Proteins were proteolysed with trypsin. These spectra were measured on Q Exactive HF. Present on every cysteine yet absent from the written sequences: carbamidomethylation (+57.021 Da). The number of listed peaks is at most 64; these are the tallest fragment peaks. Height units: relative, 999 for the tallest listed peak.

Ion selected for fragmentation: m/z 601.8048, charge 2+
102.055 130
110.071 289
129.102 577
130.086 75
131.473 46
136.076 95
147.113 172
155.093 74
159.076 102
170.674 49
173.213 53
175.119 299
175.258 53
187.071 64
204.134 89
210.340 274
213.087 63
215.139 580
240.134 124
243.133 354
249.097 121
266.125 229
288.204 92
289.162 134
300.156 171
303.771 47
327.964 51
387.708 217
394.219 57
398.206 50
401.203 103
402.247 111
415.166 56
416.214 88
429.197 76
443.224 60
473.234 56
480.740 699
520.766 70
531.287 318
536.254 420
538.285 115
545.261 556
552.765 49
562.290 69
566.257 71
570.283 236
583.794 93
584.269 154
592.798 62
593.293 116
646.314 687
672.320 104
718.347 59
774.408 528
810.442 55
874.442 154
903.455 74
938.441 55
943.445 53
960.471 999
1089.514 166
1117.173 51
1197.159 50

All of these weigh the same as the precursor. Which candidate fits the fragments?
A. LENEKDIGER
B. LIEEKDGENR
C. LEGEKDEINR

LEGEKDEINR, option C.

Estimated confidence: 0.99
Fragment ions: y8 (960.47), y8²⁺ (480.74), y5 (646.31), a2 (215.14), y9²⁺ (545.26), y6 (774.41), y9-H2O²⁺ (536.25), b2 (243.13), y4 (531.29), y1 (175.12), y6²⁺ (387.71), b3 (300.16), y9 (1089.51), y2 (289.16), immonium E (102.06), p-NH3²⁺ (593.29), y3 (402.25), b6 (672.32), a4 (401.20), int. EG-CO (159.08), b4 (429.20), y7 (903.46), int. EG (187.07), p-H2O²⁺ (592.80), y7-H2O²⁺ (443.22), y8-NH3 (943.45)